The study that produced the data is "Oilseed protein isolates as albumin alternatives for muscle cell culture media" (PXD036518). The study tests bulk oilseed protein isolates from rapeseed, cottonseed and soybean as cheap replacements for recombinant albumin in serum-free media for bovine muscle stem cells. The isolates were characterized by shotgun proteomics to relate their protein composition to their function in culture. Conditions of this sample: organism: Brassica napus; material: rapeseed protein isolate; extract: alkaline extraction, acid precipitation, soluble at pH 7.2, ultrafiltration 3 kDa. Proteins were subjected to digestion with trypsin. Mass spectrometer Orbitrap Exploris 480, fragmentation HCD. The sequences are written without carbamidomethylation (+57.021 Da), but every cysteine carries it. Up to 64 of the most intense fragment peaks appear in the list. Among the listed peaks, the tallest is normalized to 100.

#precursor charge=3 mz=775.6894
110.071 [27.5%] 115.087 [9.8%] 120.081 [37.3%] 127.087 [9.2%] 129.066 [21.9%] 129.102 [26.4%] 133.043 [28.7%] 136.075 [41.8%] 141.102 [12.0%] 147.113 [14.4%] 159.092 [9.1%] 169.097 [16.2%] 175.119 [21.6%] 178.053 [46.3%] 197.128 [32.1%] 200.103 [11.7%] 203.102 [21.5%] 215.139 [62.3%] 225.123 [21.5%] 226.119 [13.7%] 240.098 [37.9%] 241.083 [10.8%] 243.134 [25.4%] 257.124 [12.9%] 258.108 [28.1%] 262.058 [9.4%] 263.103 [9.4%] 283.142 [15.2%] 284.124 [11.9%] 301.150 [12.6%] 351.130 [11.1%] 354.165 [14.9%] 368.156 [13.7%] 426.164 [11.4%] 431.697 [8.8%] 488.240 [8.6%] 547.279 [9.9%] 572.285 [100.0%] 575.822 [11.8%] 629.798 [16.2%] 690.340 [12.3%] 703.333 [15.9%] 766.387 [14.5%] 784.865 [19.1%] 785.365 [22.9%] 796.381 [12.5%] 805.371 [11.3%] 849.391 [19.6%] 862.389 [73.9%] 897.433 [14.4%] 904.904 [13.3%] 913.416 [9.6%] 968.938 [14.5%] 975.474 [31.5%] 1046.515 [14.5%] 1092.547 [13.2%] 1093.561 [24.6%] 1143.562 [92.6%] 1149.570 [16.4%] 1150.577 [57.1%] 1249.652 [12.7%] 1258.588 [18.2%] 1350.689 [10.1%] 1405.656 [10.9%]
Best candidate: ELEQQEYFDPAIGDEEREK, near certain, 99%
Modified residues: none
Formula: C100H149N25O39
Precursor mass error: +0.8 ppm
Matched intensity: 63%
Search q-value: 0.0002
Measured neutral mass: 2324.046 Da
Residues the ladder does not order: E1-L2, E3-Q4, E15-E18
Assignments: y1 (147.113); y5 (690.340); y6 (805.371); y7 (862.389); y7++ (431.697); y8 (975.474); y8++ (488.240); y9 (1046.515); y10 (1143.562); y10++ (572.285); y11 (1258.588); y11++ (629.798); y12 (1405.656); y12++ (703.333); y13++ (784.865); y14++ (849.391); y15++ (913.416); b2 (243.134); y1-H2O (129.102); y15-NH3++ (904.904); y16-NH3++ (968.938); b2-H2O (225.123); b3-H2O (354.165); a2 (215.139); int(PA-CO) (141.102); int(PA) (169.097); int(EQ-H2O) (240.098); int(QQ) (257.124); int(EQ) (258.108); int(FD) (263.103); int(DPA) (284.124); int(YFD) (426.164); immonium F (120.081); immonium Y (136.075); y13++ iso1 (785.365)